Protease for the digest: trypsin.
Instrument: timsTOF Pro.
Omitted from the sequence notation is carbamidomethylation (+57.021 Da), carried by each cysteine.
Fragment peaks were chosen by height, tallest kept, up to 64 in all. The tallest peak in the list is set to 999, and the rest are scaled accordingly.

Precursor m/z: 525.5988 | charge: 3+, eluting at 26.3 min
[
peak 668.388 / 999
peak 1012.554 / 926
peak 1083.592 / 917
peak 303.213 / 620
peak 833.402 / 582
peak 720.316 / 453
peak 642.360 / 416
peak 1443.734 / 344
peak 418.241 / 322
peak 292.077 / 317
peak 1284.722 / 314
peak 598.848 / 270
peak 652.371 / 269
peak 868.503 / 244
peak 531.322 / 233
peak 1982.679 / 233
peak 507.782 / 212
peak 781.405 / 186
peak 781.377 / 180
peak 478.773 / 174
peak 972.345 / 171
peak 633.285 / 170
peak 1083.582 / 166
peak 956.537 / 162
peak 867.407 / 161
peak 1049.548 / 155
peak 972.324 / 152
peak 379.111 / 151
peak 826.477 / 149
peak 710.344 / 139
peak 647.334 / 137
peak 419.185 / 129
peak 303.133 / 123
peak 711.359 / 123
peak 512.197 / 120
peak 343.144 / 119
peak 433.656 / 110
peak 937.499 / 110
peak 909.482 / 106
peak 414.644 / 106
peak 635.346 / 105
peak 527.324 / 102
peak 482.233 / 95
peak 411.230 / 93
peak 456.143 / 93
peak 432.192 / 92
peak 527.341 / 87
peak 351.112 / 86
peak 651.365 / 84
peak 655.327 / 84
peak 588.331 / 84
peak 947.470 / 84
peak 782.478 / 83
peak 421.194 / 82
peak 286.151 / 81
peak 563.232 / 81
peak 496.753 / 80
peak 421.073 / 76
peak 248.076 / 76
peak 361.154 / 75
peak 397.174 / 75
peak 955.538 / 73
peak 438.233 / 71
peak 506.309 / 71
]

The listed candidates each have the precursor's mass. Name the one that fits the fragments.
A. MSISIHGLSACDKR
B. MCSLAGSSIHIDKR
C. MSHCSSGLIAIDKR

Answer B: MCSLAGSSIHIDKR. The number of matched b and y ions is 3 for A, 14 for B and 4 for C.

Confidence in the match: 0.99
Annotated peaks: 303.213 (y2), 418.241 (y3), 531.322 (y4), 668.388 (y5), 868.503 (y7), 955.538 (y8), 1012.554 (y9), 1083.592 (y10), 598.848 (y11 2+), 642.360 (y12 2+), 1443.734 (y13), 292.077 (b2), 379.111 (b3), 563.232 (b5), 651.365 (y5-NH3), 351.112 (a3), 303.133 (internal AGSS), 343.144 (internal CSL-H2O), 361.154 (internal CSL), 432.192 (internal CSLA)